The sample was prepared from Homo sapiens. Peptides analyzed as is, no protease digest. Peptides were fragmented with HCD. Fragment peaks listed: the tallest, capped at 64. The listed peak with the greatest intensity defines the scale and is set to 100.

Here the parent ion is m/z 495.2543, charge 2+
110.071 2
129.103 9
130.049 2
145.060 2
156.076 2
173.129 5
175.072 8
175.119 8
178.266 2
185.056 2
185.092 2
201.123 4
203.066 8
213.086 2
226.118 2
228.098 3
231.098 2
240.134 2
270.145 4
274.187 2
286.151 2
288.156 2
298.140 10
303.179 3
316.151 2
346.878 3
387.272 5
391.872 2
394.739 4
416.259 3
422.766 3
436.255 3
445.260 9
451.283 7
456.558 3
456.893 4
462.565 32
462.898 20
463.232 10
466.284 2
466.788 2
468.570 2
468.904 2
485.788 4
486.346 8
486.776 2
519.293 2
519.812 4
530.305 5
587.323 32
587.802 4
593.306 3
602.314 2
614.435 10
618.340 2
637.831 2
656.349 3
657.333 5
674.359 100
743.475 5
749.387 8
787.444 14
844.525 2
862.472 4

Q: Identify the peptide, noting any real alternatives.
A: DSISGNLQR (0.99)

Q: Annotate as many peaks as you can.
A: internal-SG 145.060, internal-SI-CO 173.129, a2 175.072, y1 175.119, b2-H2O 185.056, internal-SI 201.123, b2 203.066, y2-NH3 286.151, a3 288.156, b3-H2O 298.140, y2 303.179, b3 316.151, y3 416.259, y4 530.305, y5 587.323, y6-H2O 656.349, y6-NH3 657.333, y6 674.359, y7 787.444

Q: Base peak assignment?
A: The identity of the m/z 674.359 peak is y6: the last 6 residues (SGNLQR), charge 1+.

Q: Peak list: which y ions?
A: y1, y2, y3, y4, y5, y6 and y7.